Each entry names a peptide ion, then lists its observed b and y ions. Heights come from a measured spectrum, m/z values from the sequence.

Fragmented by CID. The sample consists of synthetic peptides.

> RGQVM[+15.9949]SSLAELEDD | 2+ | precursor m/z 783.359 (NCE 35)
• 249.0717/5 = y2
• 342.1884/5 = b3
• 378.1143/11 = y3
• 441.2568/4 = b4
• 473.7424/5 = b9^2
• 491.1984/27 = y4
• 538.2637/32 = b10^2
• 588.2922/14 = b5
• 594.8057/48 = b11^2
• 620.2410/23 = y5
• 659.3270/100 = b12^2
• 675.3243/9 = b6
• 691.2781/37 = y6
• 716.8405/61 = b13^2
• 762.3563/26 = b7
• 804.3622/8 = y7
• 875.4404/39 = b8
• 891.3942/4 = y8
• 946.4775/53 = b9
• 978.4262/7 = y9
• 1075.5200/87 = b10
• 1125.4617/4 = y10
• 1188.6041/59 = b11
• 1224.5300/2 = y11
• 1317.6467/4 = b12

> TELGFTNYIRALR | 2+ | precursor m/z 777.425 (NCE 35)
• 231.0975/3 = b2
• 288.2030/2 = y2
• 359.2401/5 = y3
• 401.2031/2 = b4
• 453.2694/1 = y7^2
• 503.7932/2 = y8^2
• 515.3412/1 = y4
• 577.3275/2 = y9^2
• 598.3090/1 = b10^2
• 605.8382/3 = y10^2
• 628.4253/1 = y5
• 633.8275/2 = b11^2
• 662.3802/100 = y11^2
• 726.9016/3 = y12^2
• 791.4886/2 = y6
• 905.5316/2 = y7
• 926.4254/1 = b8
• 1006.5792/2 = y8
• 1195.6106/7 = b10
• 1210.6691/1 = y10
• 1266.6477/2 = b11
• 1379.7318/15 = b12

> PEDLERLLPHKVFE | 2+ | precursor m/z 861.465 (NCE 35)
• 342.1296/2 = b3
• 427.2243/2 = b7^2
• 522.2922/9 = y4
• 569.8402/2 = y9^2
• 584.2562/4 = b5
• 600.8222/9 = b10^2
• 659.3511/4 = y5
• 664.8697/32 = b11^2
• 690.9036/6 = y11^2
• 714.4039/100 = b12^2
• 740.3574/6 = b6
• 748.4170/13 = y12^2
• 756.4039/49 = y6
• 787.9381/64 = b13^2
• 812.9383/6 = y13^2
• 853.4414/6 = b7
• 966.5255/81 = b8
• 1063.5782/4 = b9
• 1138.6731/4 = y9
• 1200.6372/13 = b10